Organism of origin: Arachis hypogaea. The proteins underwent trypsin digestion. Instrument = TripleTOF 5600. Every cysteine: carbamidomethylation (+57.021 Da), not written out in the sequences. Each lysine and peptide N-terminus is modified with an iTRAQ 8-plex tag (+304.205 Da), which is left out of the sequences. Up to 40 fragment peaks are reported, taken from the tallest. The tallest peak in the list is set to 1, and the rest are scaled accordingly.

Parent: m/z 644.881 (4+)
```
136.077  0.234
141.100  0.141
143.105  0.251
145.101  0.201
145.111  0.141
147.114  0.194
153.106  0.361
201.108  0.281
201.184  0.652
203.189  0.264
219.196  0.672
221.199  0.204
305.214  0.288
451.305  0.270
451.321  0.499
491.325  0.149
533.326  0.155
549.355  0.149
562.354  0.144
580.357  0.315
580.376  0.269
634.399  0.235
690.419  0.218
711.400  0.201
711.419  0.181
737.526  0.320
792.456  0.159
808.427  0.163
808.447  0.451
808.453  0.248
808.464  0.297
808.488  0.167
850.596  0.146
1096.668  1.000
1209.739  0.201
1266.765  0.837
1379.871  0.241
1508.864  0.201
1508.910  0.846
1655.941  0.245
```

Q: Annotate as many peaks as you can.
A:
| m/z | ion |
|---|---|
| 451.321 | y1 +K |
| 580.357 | y2 +E |
| 711.400 | y3 +M |
| 808.453 | y4 +P |
| 737.526 | b1 +K |
| 850.596 | b2 +L |
| 491.325 | b3^2 +M |
| 1096.668 | b4 +D |
| 1209.739 | b5 +L |
| 1266.765 | b6 +G |
| 1379.871 | b7 +L |
| 690.419 | b7^2 |
| 1508.910 | b8 +E |
| 1655.941 | b9 +F |
| 562.354 | y2-H2O |
| 305.214 | tag ion |

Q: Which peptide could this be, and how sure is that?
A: KLMDLGLEFIPMEK
Certainty: 99%

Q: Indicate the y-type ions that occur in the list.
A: y1, y2, y3 and y4.

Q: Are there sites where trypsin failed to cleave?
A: 1 skipped, after K1.